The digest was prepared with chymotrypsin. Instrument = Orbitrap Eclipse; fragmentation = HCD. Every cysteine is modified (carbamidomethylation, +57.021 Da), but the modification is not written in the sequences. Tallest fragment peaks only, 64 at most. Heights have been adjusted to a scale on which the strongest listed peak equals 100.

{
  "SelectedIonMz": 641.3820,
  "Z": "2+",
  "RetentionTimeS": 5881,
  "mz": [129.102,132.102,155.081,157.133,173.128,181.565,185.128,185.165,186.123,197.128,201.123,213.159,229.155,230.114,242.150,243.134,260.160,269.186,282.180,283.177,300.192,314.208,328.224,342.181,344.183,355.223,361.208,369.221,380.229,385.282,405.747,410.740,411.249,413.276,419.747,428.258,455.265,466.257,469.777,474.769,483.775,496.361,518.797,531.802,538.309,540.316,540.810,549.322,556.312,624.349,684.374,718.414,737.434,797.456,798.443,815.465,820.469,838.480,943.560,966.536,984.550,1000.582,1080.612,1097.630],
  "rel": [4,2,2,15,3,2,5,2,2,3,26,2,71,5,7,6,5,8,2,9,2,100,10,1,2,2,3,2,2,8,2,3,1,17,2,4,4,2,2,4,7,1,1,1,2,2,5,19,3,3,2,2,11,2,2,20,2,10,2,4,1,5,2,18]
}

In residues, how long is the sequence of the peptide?
Residues: 12.

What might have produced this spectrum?
ALPGKPPFLTQL
Confidence: 0.99
Other contenders: -

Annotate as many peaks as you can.
132.102 -> y1, 157.133 -> a2, 185.128 -> b2, 242.150 -> y2-H2O, 243.134 -> y2-NH3, 260.160 -> y2, 282.180 -> b3, 283.177 -> internal-PGK, 342.181 -> internal-PPF, 344.183 -> y3-NH3, 361.208 -> y3, 380.229 -> internal-PGKP, 455.265 -> internal-PPFL, 540.316 -> y10-H2O^2, 540.810 -> y10-NH3^2, 549.322 -> y10^2, 556.312 -> internal-PPFLT, 624.349 -> internal-PGKPPF, 684.374 -> internal-PPFLTQ, 718.414 -> y6, 797.456 -> y7-H2O, 798.443 -> y7-NH3, 815.465 -> y7, 943.560 -> y8, 1000.582 -> y9, 1080.612 -> y10-NH3, 1097.630 -> y10

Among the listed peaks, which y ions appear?
y1, y2, y3, y6, y7, y8, y9 and y10.

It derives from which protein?
Protein kinase C beta type (PRKCB, P05771), residues 395 to 406.

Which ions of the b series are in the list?
b2 and b3.

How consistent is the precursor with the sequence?
Theoretical m/z 641.3819; mass error +0.1 ppm.